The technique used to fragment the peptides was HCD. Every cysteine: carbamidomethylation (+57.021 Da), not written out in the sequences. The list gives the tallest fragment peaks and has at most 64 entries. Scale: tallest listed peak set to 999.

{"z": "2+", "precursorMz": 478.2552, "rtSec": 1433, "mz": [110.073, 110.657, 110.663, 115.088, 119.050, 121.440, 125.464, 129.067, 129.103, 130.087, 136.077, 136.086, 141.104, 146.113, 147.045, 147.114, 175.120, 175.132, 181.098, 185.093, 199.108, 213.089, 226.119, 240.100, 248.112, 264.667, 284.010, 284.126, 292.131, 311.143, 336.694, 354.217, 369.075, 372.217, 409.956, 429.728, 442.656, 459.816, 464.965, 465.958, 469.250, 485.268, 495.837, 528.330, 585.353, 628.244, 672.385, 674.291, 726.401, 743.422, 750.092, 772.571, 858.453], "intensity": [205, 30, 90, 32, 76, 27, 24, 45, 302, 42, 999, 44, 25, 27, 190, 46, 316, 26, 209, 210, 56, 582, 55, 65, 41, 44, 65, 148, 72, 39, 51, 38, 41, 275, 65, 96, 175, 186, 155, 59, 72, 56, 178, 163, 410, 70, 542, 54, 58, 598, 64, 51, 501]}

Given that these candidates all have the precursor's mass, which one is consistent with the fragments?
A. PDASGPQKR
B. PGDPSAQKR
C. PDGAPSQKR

Option A: PDASGPQKR.

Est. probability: 0.99
Labelled peaks: 175.120 -> y1, 185.093 -> a2, 213.089 -> b2, 226.119 -> int. PQ, 264.667 -> y4 2+, 284.126 -> b3, 336.694 -> y6 2+, 354.217 -> int. PQK, 372.217 -> y7 2+, 429.728 -> y8 2+, 469.250 -> precursor-H2O 2+, 528.330 -> y4, 585.353 -> y5, 672.385 -> y6, 726.401 -> y7-NH3, 743.422 -> y7, 858.453 -> y8